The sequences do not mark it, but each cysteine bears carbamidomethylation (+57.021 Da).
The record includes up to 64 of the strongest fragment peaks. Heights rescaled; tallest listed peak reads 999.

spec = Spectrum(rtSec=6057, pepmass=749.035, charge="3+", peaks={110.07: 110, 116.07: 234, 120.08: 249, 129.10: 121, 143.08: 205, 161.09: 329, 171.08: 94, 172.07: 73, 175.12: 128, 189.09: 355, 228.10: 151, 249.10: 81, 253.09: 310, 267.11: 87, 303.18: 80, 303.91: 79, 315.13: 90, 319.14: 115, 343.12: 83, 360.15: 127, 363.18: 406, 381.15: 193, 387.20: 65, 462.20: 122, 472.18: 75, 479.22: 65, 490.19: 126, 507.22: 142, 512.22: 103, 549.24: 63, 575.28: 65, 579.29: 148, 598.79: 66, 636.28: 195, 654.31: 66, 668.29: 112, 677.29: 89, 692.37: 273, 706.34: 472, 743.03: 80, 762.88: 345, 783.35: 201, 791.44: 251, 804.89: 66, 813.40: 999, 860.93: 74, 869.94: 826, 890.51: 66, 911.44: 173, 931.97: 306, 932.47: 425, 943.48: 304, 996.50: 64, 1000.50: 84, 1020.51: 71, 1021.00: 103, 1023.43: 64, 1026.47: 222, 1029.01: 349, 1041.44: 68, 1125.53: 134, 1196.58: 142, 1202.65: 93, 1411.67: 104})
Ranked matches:
1. STGNFLTLSQAVDKFSADGMR (99%)
PTMs: none
Chemical formula: C96H153N27O33S
Monoisotopic mass: 2244.0845 Da
Cleavages seen: 16 of 20
Protein match: Leucine--tRNA ligase, cytoplasmic (Lars1, Q8BMJ2)
Position in protein: 722-742
Taxon: Mus musculus
Residues the ladder does not order: S1-T2, S9-Q10, A17-D18, G19-M20
Annotation:
| m/z | ion |
|---|---|
| 813.40 | y15^2 |
| 869.94 | y16^2 |
| 706.34 | y13^2 |
| 363.18 | y3 |
| 189.09 | b2 |
| 1029.01 | y19^2 |
| 762.88 | y14^2 |
| 161.09 | a2 |
| 943.48 | y17^2 |
| 120.08 | imm F |
| 1026.47 | y9 |
| 783.35 | y7 |
| 636.28 | y6 |
| 911.44 | y8 |
| 228.10 | b3-H2O |
| 1196.58 | y11 |
| 507.22 | b5 |
| 1125.53 | y10 |
| 175.12 | y1 |
| 360.15 | b4 |
| 490.19 | b5-NH3 |
| 319.14 | GNF internal |
| 1411.67 | y13 |
| 171.08 | b2-H2O |
| 1000.50 | y18^2 |
| 343.12 | b4-NH3 |
| 743.03 | precursor-H2O^3 |
| 860.93 | y16-H2O^2 |
| 172.07 | GN internal |
| 804.89 | y15-NH3^2 |
| 654.31 | y12-NH3^2 |
| 598.79 | y11^2 |
| 479.22 | a5 |
| 549.24 | y5 |

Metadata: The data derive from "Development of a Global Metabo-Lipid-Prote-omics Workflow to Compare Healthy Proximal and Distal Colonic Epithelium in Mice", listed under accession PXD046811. Sample species: Mus musculus. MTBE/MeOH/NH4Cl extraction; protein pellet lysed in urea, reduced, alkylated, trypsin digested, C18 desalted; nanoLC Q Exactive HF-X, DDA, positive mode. Experimental condition: genotype: wild type; health: healthy. The sample was digested using trypsin. Instrument and fragmentation method: Q Exactive HF-X, HCD.